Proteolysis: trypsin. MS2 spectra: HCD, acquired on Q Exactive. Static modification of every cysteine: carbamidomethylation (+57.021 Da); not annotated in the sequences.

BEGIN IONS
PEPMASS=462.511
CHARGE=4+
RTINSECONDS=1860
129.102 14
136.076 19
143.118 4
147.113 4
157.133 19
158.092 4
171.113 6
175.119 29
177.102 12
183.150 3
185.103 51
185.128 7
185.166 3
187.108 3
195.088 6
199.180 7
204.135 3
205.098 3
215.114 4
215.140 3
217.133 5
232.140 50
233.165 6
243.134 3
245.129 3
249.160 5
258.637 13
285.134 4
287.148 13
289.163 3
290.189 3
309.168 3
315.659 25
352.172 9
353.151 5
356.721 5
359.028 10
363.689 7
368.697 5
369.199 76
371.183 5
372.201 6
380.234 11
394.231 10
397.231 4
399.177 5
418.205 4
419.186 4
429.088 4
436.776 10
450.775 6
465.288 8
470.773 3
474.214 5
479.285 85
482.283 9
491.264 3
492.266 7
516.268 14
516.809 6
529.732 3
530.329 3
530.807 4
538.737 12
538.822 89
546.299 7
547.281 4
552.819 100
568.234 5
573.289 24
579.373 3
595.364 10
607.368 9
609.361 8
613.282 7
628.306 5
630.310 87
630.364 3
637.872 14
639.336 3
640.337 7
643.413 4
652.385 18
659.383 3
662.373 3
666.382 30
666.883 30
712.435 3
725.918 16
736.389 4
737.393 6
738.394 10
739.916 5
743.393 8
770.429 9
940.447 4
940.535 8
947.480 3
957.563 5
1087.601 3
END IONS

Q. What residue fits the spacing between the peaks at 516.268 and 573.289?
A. The distance between the peaks is 57.021, which fits the residue mass of glycine (G), 57.021.

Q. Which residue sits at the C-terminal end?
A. Arginine (R).

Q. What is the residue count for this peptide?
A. 16 amino acid residues.

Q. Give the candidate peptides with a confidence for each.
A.
#1 TRRPLYIGFLGGFHGR - secure, 99%

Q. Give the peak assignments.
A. Y immonium = 136.076; internal-IG-CO = 143.118; y1-NH3 = 158.092; internal-IG = 171.113; y1 = 175.119; internal-GF-CO = 177.102; y3 2+ = 185.103; internal-HG = 195.088; internal-GF = 205.098; y2-NH3 = 215.114; y2 = 232.140; y4 2+ = 258.637; internal-FH = 285.134; y5 2+ = 287.148; y6 2+ = 315.659; y3-NH3 = 352.172; y7-NH3 2+ = 363.689; y3 = 369.199; y7 2+ = 372.201; b6 2+ = 394.231; b3-NH3 = 397.231; internal-GGFH = 399.177; b7 2+ = 450.775; b8-NH3 2+ = 470.773; b8 2+ = 479.285; y4 = 516.268; b9 2+ = 552.819; y5 = 573.289; b5-NH3 = 607.368; b10 2+ = 609.361; y6-NH3 = 613.282; y6 = 630.310; b11 2+ = 637.872; b12 2+ = 666.382; b12 2+ isotope = 666.883; b13 2+ = 739.916; y7 = 743.393; b6-NH3 = 770.429; b8-NH3 = 940.535; y9 = 947.480; b8 = 957.563; b9-NH3 = 1087.601